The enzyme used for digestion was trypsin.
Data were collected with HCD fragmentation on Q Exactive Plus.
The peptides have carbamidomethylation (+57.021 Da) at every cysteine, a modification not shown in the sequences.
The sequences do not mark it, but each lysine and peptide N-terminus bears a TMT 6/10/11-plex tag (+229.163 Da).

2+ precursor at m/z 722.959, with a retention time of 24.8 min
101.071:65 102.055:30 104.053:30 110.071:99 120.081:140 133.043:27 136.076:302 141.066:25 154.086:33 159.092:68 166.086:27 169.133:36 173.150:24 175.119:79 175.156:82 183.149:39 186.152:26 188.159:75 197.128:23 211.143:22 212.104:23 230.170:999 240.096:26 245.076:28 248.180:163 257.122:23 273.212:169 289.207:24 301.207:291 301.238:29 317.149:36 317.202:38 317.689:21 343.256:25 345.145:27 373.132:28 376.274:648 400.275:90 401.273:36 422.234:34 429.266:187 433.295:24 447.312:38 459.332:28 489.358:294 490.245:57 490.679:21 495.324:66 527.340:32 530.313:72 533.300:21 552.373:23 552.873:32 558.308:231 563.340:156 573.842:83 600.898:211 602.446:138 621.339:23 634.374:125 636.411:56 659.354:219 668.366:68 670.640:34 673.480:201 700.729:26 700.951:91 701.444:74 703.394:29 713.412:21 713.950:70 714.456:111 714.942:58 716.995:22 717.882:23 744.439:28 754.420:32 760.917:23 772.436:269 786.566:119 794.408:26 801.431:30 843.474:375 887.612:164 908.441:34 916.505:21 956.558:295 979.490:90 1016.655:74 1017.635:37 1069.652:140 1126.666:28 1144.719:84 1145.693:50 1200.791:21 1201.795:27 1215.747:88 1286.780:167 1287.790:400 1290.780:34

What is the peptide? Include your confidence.
AQETLALLK
Probability correct: 0.99

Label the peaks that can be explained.
y1+ +K: 376.274
y2+ +L: 489.358
y3+ +L: 602.446
y4+ +A: 673.480
y5+ +L: 786.566
y6+ +T: 887.612
y7+ +E: 1016.655
y8+ +Q: 1144.719
b1+ +A: 301.207
b2+ +Q: 429.266
b3+ +E: 558.308
b4+ +T: 659.354
b5+ +L: 772.436
b6+ +A: 843.474
b7+ +L: 956.558
b8+ +L: 1069.652
b5-H2O+: 754.420
a1+: 273.212
a2+: 401.273
a3+: 530.313
a5+: 744.439
precursor-H2O++: 713.950
Imm-Q: 101.071
Imm-E: 102.055
intact tag: 230.170
precursor-H2O++ isotope: 714.456

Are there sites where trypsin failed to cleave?
The peptide contains none.

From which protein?
Antitoxin (D0Y83_01310, A0A5P6N7T7), residues 52 to 60.

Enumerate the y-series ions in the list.
y1, y2, y3, y4, y5, y6, y7 and y8.